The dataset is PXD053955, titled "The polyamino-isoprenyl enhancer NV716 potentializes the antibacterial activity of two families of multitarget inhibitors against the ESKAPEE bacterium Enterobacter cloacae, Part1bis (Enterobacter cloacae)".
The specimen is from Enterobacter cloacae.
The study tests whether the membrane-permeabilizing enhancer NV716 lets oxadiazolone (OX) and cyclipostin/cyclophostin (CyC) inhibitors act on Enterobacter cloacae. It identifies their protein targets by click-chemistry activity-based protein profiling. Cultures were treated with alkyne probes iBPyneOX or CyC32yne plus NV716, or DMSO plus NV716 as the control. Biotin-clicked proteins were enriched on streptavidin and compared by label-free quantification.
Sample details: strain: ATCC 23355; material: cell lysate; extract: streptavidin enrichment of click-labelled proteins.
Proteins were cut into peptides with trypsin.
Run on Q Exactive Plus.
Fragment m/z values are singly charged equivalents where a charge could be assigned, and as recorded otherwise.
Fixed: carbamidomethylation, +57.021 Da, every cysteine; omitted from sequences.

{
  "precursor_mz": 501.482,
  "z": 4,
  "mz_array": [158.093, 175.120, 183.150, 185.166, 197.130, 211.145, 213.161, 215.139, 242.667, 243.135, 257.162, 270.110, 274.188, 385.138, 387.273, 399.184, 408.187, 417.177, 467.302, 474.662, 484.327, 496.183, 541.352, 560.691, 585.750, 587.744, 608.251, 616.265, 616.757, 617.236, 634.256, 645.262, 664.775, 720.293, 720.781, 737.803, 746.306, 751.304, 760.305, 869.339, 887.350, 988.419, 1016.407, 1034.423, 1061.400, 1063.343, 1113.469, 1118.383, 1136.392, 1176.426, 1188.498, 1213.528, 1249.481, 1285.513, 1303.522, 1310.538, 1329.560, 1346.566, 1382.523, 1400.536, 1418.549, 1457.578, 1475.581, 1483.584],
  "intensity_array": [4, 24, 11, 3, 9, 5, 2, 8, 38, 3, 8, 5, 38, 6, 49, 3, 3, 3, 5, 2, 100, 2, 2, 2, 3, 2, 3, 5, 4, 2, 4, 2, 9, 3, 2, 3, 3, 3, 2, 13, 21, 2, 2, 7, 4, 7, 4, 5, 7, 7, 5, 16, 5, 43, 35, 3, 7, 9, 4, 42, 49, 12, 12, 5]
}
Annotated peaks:
* 158.093 = y1-NH3
* 175.120 = y1
* 183.150 = int(PI-CO)
* 185.166 = int(IV-CO)
* 211.145 = int(PI)
* 213.161 = int(IV)
* 215.139 = a2
* 242.667 = y4(2+)
* 243.135 = b2
* 257.162 = y2-NH3
* 270.110 = int(PGD)
* 274.188 = y2
* 385.138 = int(PGDD)
* 387.273 = y3
* 417.177 = int(FPGD)
* 467.302 = y4-NH3
* 484.327 = y4
* 869.339 = b7-H2O
* 887.350 = b7
* 1016.407 = b8-H2O
* 1034.423 = b8
* 1113.469 = b9-H2O
* 1188.498 = b10
* 1285.513 = b11-H2O
* 1303.522 = b11
* 1400.536 = b12-H2O
* 1418.549 = b12
Candidate: ELLSQYDFPGDDTPIVR, carrying a calcium ion in place of two protons (+37.947 Da) at an undetermined site - 90%